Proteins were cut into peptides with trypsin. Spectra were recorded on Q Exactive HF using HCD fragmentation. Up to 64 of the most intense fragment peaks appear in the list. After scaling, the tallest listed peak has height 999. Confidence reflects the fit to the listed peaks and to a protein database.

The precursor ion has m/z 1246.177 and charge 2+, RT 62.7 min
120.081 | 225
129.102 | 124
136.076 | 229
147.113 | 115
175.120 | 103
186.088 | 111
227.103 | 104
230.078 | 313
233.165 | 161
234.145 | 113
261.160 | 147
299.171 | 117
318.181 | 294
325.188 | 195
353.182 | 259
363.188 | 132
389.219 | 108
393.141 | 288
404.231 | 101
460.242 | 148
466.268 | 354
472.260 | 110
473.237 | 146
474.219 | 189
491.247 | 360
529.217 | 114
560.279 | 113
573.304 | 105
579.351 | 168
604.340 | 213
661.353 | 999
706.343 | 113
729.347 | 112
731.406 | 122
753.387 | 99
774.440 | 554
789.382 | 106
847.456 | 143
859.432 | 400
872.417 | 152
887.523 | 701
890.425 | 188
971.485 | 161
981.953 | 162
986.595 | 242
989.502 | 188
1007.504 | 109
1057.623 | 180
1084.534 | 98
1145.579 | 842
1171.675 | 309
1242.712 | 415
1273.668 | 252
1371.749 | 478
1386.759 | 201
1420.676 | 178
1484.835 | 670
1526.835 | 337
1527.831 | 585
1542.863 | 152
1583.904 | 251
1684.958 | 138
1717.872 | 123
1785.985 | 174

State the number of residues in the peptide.
24 residues long.

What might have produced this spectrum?
FLGATTDTTVLEANAVLLGIQESK
ID confidence: strong, 90%

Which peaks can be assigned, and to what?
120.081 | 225 [immonium F]
129.102 | 124 [y1-H2O]
136.076 | 229 [none]
147.113 | 115 [y1]
175.120 | 103 [none]
186.088 | 111 [int(AN)]
227.103 | 104 [none]
230.078 | 313 [none]
233.165 | 161 [a2]
234.145 | 113 [y2]
261.160 | 147 [b2]
299.171 | 117 [int(GIQ)]
318.181 | 294 [b3]
325.188 | 195 [none]
353.182 | 259 [none]
363.188 | 132 [y3]
389.219 | 108 [b4]
393.141 | 288 [none]
404.231 | 101 [none]
460.242 | 148 [none]
466.268 | 354 [none]
472.260 | 110 [b5-H2O]
473.237 | 146 [y4-H2O]
474.219 | 189 [y4-NH3]
491.247 | 360 [y4]
529.217 | 114 [none]
560.279 | 113 [none]
573.304 | 105 [b6-H2O]
579.351 | 168 [none]
604.340 | 213 [none]
661.353 | 999 [y6]
706.343 | 113 [b7]
729.347 | 112 [none]
731.406 | 122 [none]
753.387 | 99 [none]
774.440 | 554 [y7]
789.382 | 106 [b8-H2O]
847.456 | 143 [none]
859.432 | 400 [none]
872.417 | 152 [none]
887.523 | 701 [y8]
890.425 | 188 [b9-H2O]
971.485 | 161 [none]
981.953 | 162 [none]
986.595 | 242 [y9]
989.502 | 188 [b10-H2O]
1007.504 | 109 [b10]
1057.623 | 180 [y10]
1084.534 | 98 [none]
1145.579 | 842 [none]
1171.675 | 309 [y11]
1242.712 | 415 [y12]
1273.668 | 252 [none]
1371.749 | 478 [y13]
1386.759 | 201 [none]
1420.676 | 178 [none]
1484.835 | 670 [y14]
1526.835 | 337 [none]
1527.831 | 585 [none]
1542.863 | 152 [none]
1583.904 | 251 [y15]
1684.958 | 138 [y16]
1717.872 | 123 [none]
1785.985 | 174 [y17]

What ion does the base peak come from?
m/z 661.353 is identified as y6, representing the last 6 residues (GIQESK), charge 1+.

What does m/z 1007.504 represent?
m/z 1007.504 corresponds to b10, i.e. the first 10 residues (FLGATTDTTV), charge 1+.